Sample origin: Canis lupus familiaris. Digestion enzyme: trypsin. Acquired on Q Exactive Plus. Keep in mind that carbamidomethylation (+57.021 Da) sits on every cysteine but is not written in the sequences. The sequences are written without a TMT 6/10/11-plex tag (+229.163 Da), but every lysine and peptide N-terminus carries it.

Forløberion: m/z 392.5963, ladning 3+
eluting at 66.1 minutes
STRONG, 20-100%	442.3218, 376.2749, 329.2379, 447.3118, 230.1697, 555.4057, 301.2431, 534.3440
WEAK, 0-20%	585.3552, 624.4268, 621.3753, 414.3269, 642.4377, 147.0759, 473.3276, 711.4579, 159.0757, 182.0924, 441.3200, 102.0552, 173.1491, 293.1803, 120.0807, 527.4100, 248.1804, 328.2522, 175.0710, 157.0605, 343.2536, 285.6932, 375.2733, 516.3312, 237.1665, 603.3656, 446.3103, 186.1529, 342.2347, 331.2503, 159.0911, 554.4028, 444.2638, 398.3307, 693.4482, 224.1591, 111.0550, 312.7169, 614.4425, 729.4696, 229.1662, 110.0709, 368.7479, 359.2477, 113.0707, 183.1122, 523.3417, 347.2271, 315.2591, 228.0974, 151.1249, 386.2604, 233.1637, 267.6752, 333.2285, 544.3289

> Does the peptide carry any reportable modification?
No, there is none to report.

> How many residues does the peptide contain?
Peptide length = 7 residues.

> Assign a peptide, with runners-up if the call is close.
1) VLLSSAK [99%]

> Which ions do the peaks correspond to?
376.2749 → y1
447.3118 → y2
224.1591 → y2 2+
534.3440 → y3
267.6752 → y3 2+
621.3753 → y4
329.2379 → b1
442.3218 → b2
555.4057 → b3
642.4377 → b4
729.4696 → b5
359.2477 → y1-NH3
516.3312 → y3-H2O
603.3656 → y4-H2O
624.4268 → b4-H2O
711.4579 → b5-H2O
301.2431 → a1
414.3269 → a2
527.4100 → a3
614.4425 → a4
147.0759 → internal SS-CO
157.0605 → internal SS-H2O
159.0757 → internal SA
175.0710 → internal SS
230.1697 → tag ion

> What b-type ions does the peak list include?
b1, b2, b3, b4 and b5.